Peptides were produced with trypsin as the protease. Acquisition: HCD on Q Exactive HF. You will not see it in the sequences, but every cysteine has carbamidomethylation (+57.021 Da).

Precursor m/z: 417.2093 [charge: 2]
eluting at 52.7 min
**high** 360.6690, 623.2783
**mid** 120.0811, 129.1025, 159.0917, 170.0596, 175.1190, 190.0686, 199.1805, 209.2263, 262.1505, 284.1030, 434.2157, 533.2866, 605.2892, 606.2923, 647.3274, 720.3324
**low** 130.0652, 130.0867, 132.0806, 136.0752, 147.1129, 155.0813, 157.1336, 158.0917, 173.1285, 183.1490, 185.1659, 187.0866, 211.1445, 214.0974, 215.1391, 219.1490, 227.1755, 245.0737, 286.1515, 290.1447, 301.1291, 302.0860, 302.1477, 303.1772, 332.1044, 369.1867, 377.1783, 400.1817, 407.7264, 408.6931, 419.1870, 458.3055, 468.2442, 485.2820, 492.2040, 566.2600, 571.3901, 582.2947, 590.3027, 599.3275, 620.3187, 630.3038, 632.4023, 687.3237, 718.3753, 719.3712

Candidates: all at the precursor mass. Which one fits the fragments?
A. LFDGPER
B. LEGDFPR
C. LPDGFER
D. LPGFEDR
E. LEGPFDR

Choice D, LPGFEDR. b and y ion matches: 3 for A, 3 for B, 5 for C, 8 for D and 4 for E.

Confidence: near certain, 99%
Labelled peaks: 175.1190 is y1; 290.1447 is y2; 419.1870 is y3; 566.2600 is y4; 623.2783 is y5; 720.3324 is y6; 360.6690 is y6^2+; 211.1445 is b2; 158.0917 is y1-17; 183.1490 is a2; 408.6931 is prec-17^2+; 302.1477 is internal-PGF; 120.0811 is F immonium